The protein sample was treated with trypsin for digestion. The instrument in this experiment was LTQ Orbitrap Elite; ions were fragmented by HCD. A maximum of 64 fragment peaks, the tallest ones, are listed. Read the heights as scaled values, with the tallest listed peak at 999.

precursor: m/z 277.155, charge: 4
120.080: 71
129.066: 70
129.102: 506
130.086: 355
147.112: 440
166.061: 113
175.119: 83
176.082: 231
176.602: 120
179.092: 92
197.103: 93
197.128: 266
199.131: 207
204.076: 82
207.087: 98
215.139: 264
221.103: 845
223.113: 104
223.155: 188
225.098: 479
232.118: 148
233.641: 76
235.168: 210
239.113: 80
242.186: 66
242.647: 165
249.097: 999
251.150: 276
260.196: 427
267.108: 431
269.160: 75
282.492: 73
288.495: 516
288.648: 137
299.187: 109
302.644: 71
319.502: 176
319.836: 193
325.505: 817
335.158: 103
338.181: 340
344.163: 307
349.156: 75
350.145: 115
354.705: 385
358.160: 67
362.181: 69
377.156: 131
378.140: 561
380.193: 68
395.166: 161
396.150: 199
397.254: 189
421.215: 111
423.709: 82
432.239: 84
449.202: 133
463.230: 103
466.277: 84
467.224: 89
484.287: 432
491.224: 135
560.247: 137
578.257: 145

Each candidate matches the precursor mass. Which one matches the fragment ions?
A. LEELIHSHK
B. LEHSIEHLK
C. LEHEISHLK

(C)

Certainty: 99%
Labelled peaks: 147.11 y1 | 260.20 y2 | 397.25 y3 | 199.13 y3 2+ | 484.29 y4 | 242.65 y4 2+ | 299.19 y5 2+ | 432.24 y7 2+ | 288.50 y7 3+ | 380.19 b3 | 423.71 b7 2+ | 129.10 y1-H2O | 130.09 y1-NH3 | 242.19 y2-H2O | 466.28 y4-H2O | 233.64 y4-H2O 2+ | 354.71 y6-H2O 2+ | 362.18 b3-H2O | 491.22 b4-H2O | 215.14 a2 | 338.18 ISH internal | 378.14 EHE-H2O internal | 396.15 EHE internal | 467.22 HEIS internal